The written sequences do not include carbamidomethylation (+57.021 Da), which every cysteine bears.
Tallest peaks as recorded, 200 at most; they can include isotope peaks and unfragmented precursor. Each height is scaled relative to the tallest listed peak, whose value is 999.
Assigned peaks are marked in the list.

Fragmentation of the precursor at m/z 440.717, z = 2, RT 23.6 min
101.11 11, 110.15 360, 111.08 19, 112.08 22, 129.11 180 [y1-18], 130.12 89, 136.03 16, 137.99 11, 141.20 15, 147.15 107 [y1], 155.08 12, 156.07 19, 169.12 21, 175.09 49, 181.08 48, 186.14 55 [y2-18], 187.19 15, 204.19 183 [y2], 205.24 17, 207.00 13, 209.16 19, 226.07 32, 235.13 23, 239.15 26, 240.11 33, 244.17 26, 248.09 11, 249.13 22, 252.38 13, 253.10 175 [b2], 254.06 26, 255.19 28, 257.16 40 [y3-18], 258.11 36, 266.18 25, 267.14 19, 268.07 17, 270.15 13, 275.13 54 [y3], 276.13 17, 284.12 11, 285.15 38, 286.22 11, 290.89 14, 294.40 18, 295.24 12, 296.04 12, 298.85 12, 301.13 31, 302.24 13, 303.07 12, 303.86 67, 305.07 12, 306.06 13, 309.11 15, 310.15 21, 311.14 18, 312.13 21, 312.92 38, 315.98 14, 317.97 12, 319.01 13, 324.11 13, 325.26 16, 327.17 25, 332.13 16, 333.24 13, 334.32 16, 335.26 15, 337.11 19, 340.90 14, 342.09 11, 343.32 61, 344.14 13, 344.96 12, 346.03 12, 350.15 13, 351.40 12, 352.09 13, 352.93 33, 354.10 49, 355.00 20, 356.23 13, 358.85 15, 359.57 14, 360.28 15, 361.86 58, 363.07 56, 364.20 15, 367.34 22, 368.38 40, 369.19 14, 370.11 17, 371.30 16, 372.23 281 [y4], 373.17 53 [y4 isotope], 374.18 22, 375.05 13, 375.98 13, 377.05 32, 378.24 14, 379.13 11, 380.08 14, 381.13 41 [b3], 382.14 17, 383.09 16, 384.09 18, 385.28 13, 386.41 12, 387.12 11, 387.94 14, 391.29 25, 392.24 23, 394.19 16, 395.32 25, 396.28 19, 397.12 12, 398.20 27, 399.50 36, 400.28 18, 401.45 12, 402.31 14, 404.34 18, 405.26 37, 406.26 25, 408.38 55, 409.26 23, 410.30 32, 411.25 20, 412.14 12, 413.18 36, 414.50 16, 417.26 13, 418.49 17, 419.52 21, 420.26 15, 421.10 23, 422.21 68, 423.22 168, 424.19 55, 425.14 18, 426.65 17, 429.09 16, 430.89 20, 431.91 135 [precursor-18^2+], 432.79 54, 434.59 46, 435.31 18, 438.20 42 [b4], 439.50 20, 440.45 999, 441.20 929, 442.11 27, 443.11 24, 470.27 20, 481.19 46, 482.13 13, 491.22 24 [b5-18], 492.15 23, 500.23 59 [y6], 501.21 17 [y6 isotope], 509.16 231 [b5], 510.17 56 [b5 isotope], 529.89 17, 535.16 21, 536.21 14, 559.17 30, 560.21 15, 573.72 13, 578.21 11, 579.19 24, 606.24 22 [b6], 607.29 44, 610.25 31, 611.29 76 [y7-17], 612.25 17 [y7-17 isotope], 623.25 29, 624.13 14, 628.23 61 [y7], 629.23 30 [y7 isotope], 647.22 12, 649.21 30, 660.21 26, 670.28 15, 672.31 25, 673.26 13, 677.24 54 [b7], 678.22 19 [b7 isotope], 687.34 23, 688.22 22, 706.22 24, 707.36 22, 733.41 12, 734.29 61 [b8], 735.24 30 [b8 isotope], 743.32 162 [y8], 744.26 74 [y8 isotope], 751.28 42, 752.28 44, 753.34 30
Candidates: {"HDQGAPAGK": "near certain"}
Mods: none; Elemental formula: C36H57N13O13; Monoisotopic mass: 879.4199 Da; Intensity explained: 27%; Bond coverage: 8 of 8; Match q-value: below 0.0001; Source protein: Scm polycomb group protein like 2 (Scml2, B1AVB3); Position in protein: 320-328; Observed mass: 879.419 Da; Stretches of unproven order: none

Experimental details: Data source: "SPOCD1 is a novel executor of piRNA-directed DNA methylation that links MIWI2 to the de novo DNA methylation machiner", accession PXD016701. Organism(s): Mus musculus. Sample conditions: material: foetal testis; time: embryonic day 16.5; genotype: Spocd1 HA-tagged (Spocd1HA/+); treatment: benzonase; extract: anti-HA immunoprecipitation. Protease for the digest: trypsin. Fragmentation: HCD; instrument: Orbitrap Fusion Lumos. Fragment tolerance: 0.5 m/z.